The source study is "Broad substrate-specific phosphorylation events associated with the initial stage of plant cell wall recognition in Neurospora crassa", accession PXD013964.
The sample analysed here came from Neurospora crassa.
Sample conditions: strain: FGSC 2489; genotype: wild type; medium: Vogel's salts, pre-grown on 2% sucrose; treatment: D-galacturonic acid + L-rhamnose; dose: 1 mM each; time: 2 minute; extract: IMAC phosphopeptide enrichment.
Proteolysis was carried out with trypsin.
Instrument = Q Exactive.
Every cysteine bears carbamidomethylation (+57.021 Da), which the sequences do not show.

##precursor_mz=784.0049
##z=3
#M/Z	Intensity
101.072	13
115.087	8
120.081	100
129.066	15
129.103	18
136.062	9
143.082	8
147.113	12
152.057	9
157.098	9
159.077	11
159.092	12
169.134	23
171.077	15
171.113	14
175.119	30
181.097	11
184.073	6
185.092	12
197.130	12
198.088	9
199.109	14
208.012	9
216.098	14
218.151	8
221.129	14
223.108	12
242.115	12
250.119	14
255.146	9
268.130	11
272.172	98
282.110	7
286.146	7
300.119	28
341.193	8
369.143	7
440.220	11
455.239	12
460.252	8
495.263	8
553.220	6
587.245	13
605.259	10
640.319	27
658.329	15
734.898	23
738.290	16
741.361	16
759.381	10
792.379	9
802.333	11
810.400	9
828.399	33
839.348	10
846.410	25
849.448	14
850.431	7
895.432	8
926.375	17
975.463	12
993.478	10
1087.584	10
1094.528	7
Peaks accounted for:
a2 101.072
imm. F 120.081
b2 129.066
internal SP-CO 157.098
internal AS 159.077
internal TP-CO 171.113
y1 175.119
internal TP-H2O 181.097
internal SP 185.092
b3-H2O 198.088
internal TP 199.109
b3 216.098
y2-NH3 255.146
y2 272.172
internal PSD-H2O 282.110
internal PSD 300.119
y3-H3PO4 341.193
y4-H3PO4 455.239
internal PSDFGT 605.259
y6-H3PO4 640.319
y6 738.290
y7-H3PO4 741.361
b9-H2O 802.333
y8-H3PO4 828.399
y7 839.348
y8 926.375
y9-H3PO4 975.463
Putative peptide: GASPSDFGTPTSATFSTGQNS(+79.97)PR (confidence 90%)
Molecular formula: C95H145N28O40P; Monoisotopic mass: 2348.9910 Da; Matched intensity: 57%; Protein: C2H2 transcription factor (NCU05064, Q7RXC0); Organism: Neurospora crassa; Observed mass: 2348.993 Da